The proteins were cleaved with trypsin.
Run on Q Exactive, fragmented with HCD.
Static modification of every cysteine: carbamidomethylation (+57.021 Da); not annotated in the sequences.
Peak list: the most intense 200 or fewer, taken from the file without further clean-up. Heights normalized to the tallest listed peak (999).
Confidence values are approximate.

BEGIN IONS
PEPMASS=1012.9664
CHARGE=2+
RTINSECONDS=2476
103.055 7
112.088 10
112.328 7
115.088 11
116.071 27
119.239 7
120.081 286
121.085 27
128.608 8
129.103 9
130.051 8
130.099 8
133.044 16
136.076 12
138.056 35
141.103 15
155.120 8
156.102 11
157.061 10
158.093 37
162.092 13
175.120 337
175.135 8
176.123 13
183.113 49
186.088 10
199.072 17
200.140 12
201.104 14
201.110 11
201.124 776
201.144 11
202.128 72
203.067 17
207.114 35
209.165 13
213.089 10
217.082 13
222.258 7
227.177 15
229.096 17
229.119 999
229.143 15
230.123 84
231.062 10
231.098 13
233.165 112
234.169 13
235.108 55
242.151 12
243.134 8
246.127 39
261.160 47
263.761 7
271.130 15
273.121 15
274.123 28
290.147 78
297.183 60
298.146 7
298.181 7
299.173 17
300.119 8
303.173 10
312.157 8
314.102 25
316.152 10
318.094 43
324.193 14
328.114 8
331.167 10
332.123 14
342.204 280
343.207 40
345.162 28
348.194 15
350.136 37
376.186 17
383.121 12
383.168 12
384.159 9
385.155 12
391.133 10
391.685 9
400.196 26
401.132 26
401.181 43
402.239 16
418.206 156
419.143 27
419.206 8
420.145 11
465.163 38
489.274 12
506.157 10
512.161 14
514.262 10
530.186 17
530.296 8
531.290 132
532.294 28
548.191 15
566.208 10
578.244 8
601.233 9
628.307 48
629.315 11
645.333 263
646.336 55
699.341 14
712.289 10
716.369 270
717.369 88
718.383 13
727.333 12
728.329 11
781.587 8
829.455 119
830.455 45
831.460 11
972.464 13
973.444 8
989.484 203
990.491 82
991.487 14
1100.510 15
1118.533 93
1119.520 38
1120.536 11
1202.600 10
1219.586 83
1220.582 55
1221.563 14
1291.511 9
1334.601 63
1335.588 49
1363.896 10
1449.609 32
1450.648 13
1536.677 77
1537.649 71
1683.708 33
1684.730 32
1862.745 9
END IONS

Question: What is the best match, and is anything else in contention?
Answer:
- DLLFSDDTECLANLQDR [0.99]

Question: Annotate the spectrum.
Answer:
175.12  y1
290.15  y2
418.21  y3
531.29  y4
645.33  y5
716.37  y6
829.46  y7
989.48  y8
1118.53  y9
1219.59  y10
1334.60  y11
1536.68  y13
229.12  b2
342.20  b3
489.27  b4
158.09  y1-NH3
273.12  y2-NH3
400.20  y3-H2O
401.18  y3-NH3
514.26  y4-NH3
628.31  y5-NH3
699.34  y6-NH3
972.46  y8-NH3
1100.51  y9-H2O
324.19  b3-H2O
201.12  a2
186.09  AN internal
199.07  DT-H2O internal
203.07  SD internal
207.11  FS-CO internal
213.09  TE-H2O internal
217.08  DT internal
227.18  LL internal
231.06  DD internal
231.10  TE internal
233.17  LF-CO internal
235.11  FS internal
242.15  LQ internal
246.13  CL-CO internal
261.16  LF internal
274.12  CL internal
299.17  LAN internal
318.09  SDD internal
332.12  FSD-H2O internal
345.16  CLA internal
348.19  LFS internal
350.14  FSD internal
419.14  SDDT internal
465.16  FSDD internal
506.16  DTEC internal
112.09  Imm-R-NH3
120.08  Imm-F
133.04  Imm-C(cam)
121.09  Imm-F 13C
176.12  y1 13C
202.13  a2 13C
230.12  b2 13C
234.17  LF-CO internal 13C
343.21  b3 13C
419.21  y3 13C
420.15  SDDT internal 13C
532.29  y4 13C
629.32  y5-NH3 13C
646.34  y5 13C
717.37  y6 13C
830.46  y7 13C
831.46  y7 13C2
990.49  y8 13C
991.49  y8 13C2
1220.58  y10 13C

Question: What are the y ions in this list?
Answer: y1, y2, y3, y4, y5, y6, y7, y8, y9, y10, y11 and y13.

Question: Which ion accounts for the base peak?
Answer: m/z 229.119, ion b2, the first 2 residues (DL), charge 1+.